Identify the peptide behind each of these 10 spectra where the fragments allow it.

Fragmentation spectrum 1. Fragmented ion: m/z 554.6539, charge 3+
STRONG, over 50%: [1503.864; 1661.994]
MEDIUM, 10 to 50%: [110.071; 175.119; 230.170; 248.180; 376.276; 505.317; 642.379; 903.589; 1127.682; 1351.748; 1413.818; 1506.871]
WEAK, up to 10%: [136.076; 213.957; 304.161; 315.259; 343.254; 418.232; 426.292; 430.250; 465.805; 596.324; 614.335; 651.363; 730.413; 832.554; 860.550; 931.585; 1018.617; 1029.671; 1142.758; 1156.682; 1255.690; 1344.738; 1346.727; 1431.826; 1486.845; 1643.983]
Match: [TMT6plex]-MGPLINRPHLER
Assignment confidence: 0.90
Other possibilities: none close
Labelled peaks:
| m/z | ion |
|---|---|
| 175.119 | y1 |
| 304.161 | y2 |
| 651.363 | y5 |
| 418.232 | b2 |
| 642.379 | y11-H2O²⁺ |
| 110.071 | immonium H |
| 230.170 | intact tag |

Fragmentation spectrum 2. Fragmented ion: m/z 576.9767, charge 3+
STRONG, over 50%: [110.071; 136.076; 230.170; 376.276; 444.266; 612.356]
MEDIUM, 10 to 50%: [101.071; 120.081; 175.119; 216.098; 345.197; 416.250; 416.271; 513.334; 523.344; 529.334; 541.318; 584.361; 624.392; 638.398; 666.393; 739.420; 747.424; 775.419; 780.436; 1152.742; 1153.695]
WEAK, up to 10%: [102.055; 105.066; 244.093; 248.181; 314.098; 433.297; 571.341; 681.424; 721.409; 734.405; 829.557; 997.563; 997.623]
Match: [TMT6plex]-DVPAYSQDTFK[TMT6plex]
Assignment confidence: 0.99
Other possibilities: none close
Labelled peaks:
| m/z | ion |
|---|---|
| 376.276 | y1 |
| 523.344 | y2 |
| 624.392 | y3 |
| 739.420 | y4 |
| 345.197 | b1 |
| 444.266 | b2 |
| 541.318 | b3 |
| 612.356 | b4 |
| 775.419 | b5 |
| 721.409 | y4-H2O |
| 416.271 | a2 |
| 584.361 | a4 |
| 747.424 | a5 |
| 216.098 | internal-SQ |
| 244.093 | internal-QD |
| 101.071 | immonium Q |
| 120.081 | immonium F |
| 136.076 | immonium Y |
| 230.170 | intact tag |

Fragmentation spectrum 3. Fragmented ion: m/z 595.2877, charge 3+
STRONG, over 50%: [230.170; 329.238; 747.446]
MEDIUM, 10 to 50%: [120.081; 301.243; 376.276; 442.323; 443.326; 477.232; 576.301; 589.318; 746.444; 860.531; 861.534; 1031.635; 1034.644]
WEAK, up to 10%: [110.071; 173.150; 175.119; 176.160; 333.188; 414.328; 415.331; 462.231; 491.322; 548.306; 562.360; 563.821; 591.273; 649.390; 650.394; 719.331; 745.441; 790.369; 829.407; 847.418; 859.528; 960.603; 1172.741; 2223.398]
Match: [TMT6plex]-SC[Carbamidomethyl]VPSSFAQEESAR
Assignment confidence: 0.90
Other possibilities: none close
Labelled peaks:
| m/z | ion |
|---|---|
| 175.119 | y1 |
| 333.188 | y3 |
| 462.231 | y4 |
| 591.273 | y5 |
| 719.331 | y6 |
| 790.369 | y7 |
| 477.232 | b2 |
| 576.301 | b3 |
| 847.418 | b6 |
| 829.407 | b6-H2O |
| 548.306 | a3 |
| 120.081 | immonium F |
| 230.170 | intact tag |

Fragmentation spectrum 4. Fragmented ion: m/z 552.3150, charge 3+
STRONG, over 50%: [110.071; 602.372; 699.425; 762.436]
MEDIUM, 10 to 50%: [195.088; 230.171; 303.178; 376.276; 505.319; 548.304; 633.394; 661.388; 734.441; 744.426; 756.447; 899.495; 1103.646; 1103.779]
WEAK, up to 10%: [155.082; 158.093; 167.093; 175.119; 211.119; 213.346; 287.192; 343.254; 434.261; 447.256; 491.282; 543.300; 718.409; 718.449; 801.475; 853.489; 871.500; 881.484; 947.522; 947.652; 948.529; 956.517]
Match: [TMT6plex]-GFGGITHGPPEK[TMT6plex]
Assignment confidence: 0.99
Other possibilities: none close
Labelled peaks:
| m/z | ion |
|---|---|
| 376.276 | y1 |
| 505.319 | y2 |
| 602.372 | y3 |
| 699.425 | y4 |
| 756.447 | y5 |
| 447.256 | y6²⁺ |
| 287.192 | b1 |
| 434.261 | b2 |
| 491.282 | b3 |
| 548.304 | b4 |
| 661.388 | b5 |
| 762.436 | b6 |
| 899.495 | b7 |
| 956.517 | b8 |
| 744.426 | b6-H2O |
| 881.484 | b7-H2O |
| 633.394 | a5 |
| 734.441 | a6 |
| 871.500 | a7 |
| 155.082 | internal-GP |
| 167.093 | internal-HG-CO |
| 195.088 | internal-HG |
| 110.071 | immonium H |
| 230.171 | intact tag |

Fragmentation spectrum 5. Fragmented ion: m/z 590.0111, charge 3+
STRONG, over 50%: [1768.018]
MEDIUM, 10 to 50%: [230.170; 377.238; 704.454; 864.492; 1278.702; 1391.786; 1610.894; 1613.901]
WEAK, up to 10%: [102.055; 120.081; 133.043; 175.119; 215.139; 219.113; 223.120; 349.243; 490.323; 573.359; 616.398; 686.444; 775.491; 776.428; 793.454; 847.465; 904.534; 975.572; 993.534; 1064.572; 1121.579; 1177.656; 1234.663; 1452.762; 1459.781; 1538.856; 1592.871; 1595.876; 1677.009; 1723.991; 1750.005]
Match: [TMT6plex]-FITLAEAC[Carbamidomethyl]TK[TMT6plex]R
Assignment confidence: 0.99
Other possibilities: none close
Labelled peaks:
| m/z | ion |
|---|---|
| 175.119 | y1 |
| 793.454 | y4 |
| 864.492 | y5 |
| 993.534 | y6 |
| 1064.572 | y7 |
| 1177.656 | y8 |
| 1278.702 | y9 |
| 1391.786 | y10 |
| 377.238 | b1 |
| 490.323 | b2 |
| 704.454 | b4 |
| 775.491 | b5 |
| 904.534 | b6 |
| 975.572 | b7 |
| 616.398 | y3-NH3 |
| 776.428 | y4-NH3 |
| 847.465 | y5-NH3 |
| 573.359 | b3-H2O |
| 686.444 | b4-H2O |
| 349.243 | a1 |
| 1768.018 | parent |
| 102.055 | immonium E |
| 120.081 | immonium F |
| 133.043 | immonium C(cam) |
| 230.170 | intact tag |

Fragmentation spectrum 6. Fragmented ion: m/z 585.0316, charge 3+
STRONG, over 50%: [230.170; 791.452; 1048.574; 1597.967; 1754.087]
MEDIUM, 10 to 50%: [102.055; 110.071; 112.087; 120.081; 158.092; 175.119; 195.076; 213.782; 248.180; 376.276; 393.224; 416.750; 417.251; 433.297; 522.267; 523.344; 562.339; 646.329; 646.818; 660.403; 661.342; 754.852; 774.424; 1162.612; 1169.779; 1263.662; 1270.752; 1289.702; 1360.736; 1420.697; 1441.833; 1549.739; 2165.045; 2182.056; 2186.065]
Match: [TMT6plex]-AYNTLIK[TMT6plex]DK[TMT6plex]
Assignment confidence: 0.60
Other possibilities: [TMT6plex]-YMHLK[TMT6plex]VFK[TMT6plex] (0.10)
The fragments do not clearly separate these candidates.
Labelled peaks (best match):
| m/z | ion |
|---|---|
| 376.276 | y1 |
| 661.342 | b4-H2O |
| 774.424 | b5-H2O |
| 230.170 | intact tag |

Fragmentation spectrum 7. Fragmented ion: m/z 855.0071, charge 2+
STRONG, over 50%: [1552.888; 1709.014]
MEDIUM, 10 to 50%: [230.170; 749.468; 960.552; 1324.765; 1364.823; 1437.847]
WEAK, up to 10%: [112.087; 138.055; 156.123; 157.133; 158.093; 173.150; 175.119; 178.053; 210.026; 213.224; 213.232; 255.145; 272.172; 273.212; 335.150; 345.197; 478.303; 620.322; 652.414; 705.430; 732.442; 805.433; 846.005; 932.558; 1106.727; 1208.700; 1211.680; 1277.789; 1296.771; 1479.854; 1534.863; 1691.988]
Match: [TMT6plex]-DSGNK[TMT6plex]PPGLLPR
Assignment confidence: 0.99
Other possibilities: none close
Labelled peaks:
| m/z | ion |
|---|---|
| 175.119 | y1 |
| 272.172 | y2 |
| 652.414 | y6 |
| 749.468 | y7 |
| 1106.727 | y8 |
| 1277.789 | y10 |
| 1364.823 | y11 |
| 345.197 | b1 |
| 960.552 | b5 |
| 1211.680 | b8 |
| 1324.765 | b9 |
| 1437.847 | b10 |
| 158.093 | y1-NH3 |
| 255.145 | y2-NH3 |
| 732.442 | y7-NH3 |
| 932.558 | a5 |
| 1296.771 | a9 |
| 846.005 | parent-H2O²⁺ |
| 1709.014 | parent |
| 478.303 | internal-PPGLL |
| 112.087 | immonium R-NH3 |
| 230.170 | intact tag |

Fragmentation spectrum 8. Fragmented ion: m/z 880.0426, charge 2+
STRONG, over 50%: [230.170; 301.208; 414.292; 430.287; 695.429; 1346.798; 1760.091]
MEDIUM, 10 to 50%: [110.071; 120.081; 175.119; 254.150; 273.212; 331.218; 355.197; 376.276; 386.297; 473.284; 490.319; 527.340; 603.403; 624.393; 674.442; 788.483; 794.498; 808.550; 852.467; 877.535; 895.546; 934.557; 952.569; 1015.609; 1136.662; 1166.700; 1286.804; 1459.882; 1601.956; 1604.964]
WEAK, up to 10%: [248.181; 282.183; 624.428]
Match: [TMT6plex]-ALPLALVLHELGAGR
Assignment confidence: 0.99
Other possibilities: none close
Labelled peaks:
| m/z | ion |
|---|---|
| 175.119 | y1 |
| 473.284 | y5 |
| 852.467 | y8 |
| 301.208 | b1 |
| 414.292 | b2 |
| 624.428 | b4 |
| 808.550 | b6 |
| 1286.804 | b10 |
| 273.212 | a1 |
| 386.297 | a2 |
| 282.183 | internal-PLA |
| 110.071 | immonium H |
| 230.170 | intact tag |

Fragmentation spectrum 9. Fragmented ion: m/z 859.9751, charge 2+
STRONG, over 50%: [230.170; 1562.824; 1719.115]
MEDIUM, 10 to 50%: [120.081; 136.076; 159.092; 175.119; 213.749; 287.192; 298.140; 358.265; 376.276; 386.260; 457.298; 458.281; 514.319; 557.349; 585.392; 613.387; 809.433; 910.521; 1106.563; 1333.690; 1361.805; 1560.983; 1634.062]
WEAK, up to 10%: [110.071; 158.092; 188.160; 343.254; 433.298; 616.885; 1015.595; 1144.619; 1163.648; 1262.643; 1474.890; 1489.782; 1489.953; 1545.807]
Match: [TMT6plex]-GVAGVPAEFSIWTR
Assignment confidence: 0.99
Other possibilities: none close
Labelled peaks:
| m/z | ion |
|---|---|
| 175.119 | y1 |
| 809.433 | y6 |
| 1106.563 | y9 |
| 1262.643 | y11 |
| 1333.690 | y12 |
| 287.192 | b1 |
| 386.260 | b2 |
| 457.298 | b3 |
| 514.319 | b4 |
| 613.387 | b5 |
| 910.521 | b8 |
| 1144.619 | b10 |
| 158.092 | y1-NH3 |
| 358.265 | a2 |
| 585.392 | a5 |
| 298.140 | internal-PAE |
| 120.081 | immonium F |
| 159.092 | immonium W |
| 230.170 | intact tag |

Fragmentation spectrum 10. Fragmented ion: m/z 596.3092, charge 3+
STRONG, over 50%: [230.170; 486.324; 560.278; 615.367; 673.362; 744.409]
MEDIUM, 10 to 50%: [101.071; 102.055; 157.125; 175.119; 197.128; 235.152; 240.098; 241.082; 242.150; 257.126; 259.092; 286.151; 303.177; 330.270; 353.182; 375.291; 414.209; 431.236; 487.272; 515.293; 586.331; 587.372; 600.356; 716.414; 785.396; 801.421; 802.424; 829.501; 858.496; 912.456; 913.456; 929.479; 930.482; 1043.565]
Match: [TMT6plex]-EQLQTEQDAPAATR
Assignment confidence: 0.90
Other possibilities: none close
Labelled peaks:
| m/z | ion |
|---|---|
| 175.119 | y1 |
| 515.293 | y5 |
| 586.331 | y6 |
| 487.272 | b2 |
| 600.356 | b3 |
| 101.071 | immonium Q |
| 102.055 | immonium E |
| 230.170 | intact tag |

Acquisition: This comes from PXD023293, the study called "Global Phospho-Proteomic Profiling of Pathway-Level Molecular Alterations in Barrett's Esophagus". Material from Homo sapiens was analysed. Digestion: trypsin. The data come from Q Exactive HF-X. Multiply charged fragments may be listed at their singly charged m/z, since the data were charge-deconvoluted.